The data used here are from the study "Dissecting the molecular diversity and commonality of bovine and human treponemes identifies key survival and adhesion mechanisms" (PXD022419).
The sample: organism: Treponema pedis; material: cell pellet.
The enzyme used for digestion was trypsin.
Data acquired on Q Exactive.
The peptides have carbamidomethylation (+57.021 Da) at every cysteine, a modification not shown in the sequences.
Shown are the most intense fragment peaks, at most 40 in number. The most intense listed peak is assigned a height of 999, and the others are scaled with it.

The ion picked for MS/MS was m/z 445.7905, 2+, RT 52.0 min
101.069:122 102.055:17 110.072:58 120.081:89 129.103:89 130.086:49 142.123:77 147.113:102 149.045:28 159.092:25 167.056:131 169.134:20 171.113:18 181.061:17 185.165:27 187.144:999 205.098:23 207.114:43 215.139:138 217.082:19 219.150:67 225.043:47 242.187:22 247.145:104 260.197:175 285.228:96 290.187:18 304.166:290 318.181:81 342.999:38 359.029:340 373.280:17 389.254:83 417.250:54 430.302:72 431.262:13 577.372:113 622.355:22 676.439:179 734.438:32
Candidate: TIVFGILK [99%]
PTMs: none
Precursor error: +3.1 ppm
From protein: Uncharacterized protein (TPE_0042, S5ZR86)
Protein positions: 154-161
Observed mass: 889.566 Da
Peaks accounted for: 187.144 -> a2, 304.166 -> int VFG, 676.439 -> y6, 260.197 -> y2, 215.139 -> b2, 577.372 -> y5, 247.145 -> int VF, 147.113 -> y1, 129.103 -> y1-H2O, 120.081 -> imm. F, 318.181 -> int FGI, 430.302 -> y4, 219.150 -> int VF-CO, 417.250 -> int IVFG, 130.086 -> y1-NH3, 205.098 -> int FG, 242.187 -> y2-H2O, 171.113 -> int GI, 373.280 -> y3